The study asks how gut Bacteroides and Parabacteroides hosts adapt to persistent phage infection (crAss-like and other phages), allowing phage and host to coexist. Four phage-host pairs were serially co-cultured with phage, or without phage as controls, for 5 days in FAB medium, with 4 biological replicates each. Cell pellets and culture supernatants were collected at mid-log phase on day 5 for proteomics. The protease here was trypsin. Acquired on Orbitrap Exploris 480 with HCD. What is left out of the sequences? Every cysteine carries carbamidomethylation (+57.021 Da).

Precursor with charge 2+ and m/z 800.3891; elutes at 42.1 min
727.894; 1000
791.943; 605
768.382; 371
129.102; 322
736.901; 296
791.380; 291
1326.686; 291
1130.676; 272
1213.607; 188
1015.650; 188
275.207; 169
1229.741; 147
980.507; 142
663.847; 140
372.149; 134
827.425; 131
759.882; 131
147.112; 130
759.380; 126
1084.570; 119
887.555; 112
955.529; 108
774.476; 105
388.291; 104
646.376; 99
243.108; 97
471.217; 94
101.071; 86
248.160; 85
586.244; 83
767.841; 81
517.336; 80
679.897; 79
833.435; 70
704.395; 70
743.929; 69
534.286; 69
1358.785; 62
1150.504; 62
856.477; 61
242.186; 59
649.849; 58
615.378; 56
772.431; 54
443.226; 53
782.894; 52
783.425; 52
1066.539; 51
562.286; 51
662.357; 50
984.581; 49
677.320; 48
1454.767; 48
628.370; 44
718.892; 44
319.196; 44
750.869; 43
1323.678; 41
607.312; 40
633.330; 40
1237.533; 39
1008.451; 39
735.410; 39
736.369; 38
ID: EM[Oxidation]TNKFEAVTNATK
Estimated probability: 90%
Theoretical neutral mass: 1598.7610 Da | Backbone bonds with an ion: 8 of 13 | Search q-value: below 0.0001 | Measured neutral mass: 1598.764 Da | Order taken from the database: E1-M2, T3-K5, A8-V9, T10-N11
Assigned peaks:
y_1	147.112
y_2	248.160
y_3	319.196
y_5	534.286
y_7	704.395
y_8	833.435
y_9	980.507
y_12	1323.678
y_12 2+	662.357
y_1-H2O	129.102
b_10-NH3	1150.504
p-CH4SO 2+	768.382
p-H2O 2+	791.380